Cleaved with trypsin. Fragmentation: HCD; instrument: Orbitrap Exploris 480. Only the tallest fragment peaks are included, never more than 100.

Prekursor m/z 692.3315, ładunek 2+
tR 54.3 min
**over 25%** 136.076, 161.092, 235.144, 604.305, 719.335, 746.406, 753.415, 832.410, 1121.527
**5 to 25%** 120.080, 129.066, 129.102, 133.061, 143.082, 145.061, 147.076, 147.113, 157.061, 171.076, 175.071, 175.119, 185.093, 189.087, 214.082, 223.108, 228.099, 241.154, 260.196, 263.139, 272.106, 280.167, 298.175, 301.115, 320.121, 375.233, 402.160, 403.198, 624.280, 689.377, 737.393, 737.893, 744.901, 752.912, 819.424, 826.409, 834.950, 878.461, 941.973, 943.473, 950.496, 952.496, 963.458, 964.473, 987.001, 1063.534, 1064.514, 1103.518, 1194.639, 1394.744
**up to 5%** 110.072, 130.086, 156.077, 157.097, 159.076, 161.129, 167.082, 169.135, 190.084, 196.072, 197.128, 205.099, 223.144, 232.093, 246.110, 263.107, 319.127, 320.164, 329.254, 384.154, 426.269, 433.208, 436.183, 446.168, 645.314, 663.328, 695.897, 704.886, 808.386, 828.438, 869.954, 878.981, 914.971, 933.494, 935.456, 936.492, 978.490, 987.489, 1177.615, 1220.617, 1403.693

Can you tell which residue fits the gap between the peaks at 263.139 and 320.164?
Difference 57.025, in line with glycine (G) (residue mass 57.021).

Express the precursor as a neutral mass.
Computed: 1382.648 Da. Method: (m/z − 1.00728) × 2.

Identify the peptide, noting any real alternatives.
YVGTMLDGGDLSR (firm, 99%)

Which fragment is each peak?
136.08 (Imm-Y), 175.12 (y1+), 235.14 (a2+), 263.14 (b2+), 320.16 (b3+), 375.23 (y3+), 403.20 (b4-H2O+), 604.31 (y6+), 719.34 (y7+), 832.41 (y8+), 963.46 (y9+), 1064.51 (y10+), 1103.52 (y11-H2O+), 1121.53 (y11+), 1220.62 (y12+)

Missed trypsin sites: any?
No missed cleavages.

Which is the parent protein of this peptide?
Uromodulin (UMOD, P07911), residues 486 to 498.

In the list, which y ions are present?
y1, y3, y6, y7, y8, y9, y10, y11 and y12.

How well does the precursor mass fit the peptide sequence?
We calculate m/z 692.3323, so the error is -1.1 ppm.